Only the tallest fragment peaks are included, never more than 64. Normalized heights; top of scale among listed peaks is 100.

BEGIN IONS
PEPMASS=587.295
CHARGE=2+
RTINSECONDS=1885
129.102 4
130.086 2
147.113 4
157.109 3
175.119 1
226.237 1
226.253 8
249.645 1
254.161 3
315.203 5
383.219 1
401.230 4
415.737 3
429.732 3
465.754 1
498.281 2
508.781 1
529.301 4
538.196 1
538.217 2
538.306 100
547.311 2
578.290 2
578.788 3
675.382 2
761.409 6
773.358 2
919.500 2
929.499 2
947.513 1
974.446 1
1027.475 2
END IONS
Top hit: RPFPPPS[+79.9663]PAK
Assignment confidence: 99%
Modifications: phosphorylation on S7; Chemical formula: C52H81N14O15P; Monoisotopic mass: 1172.5743 Da; Intensity explained: 82%; Bond coverage: 5 of 9; Precursor neutral mass: 1172.575 Da
Peak labels:
mz,ion
147.11,y1+
315.20,y3+
773.36,y7+
254.16,b2+
401.23,b3+
498.28,b4+
1027.48,b9+
129.10,y1-H2O+
130.09,y1-NH3+
675.38,y7-H3PO4+
919.50,y9-H3PO4+
383.22,b3-H2O+
761.41,b7-H3PO4+
429.73,b8-H3PO4++
929.50,b9-H3PO4+
538.31,precursor-H3PO4++
578.29,precursor-H2O++
578.79,precursor-H2O++ isotope

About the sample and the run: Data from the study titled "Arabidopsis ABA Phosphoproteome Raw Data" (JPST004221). This one is from Arabidopsis thaliana. Experimental condition: strain: Col-0; genotype: wild type; material: root; treatment: abscisic acid (ABA); dose: 50 µM; time: 0 min; extract: phosphopeptide enrichment (HAMMOC). Cleaved with trypsin. Setup: Q Exactive, HCD.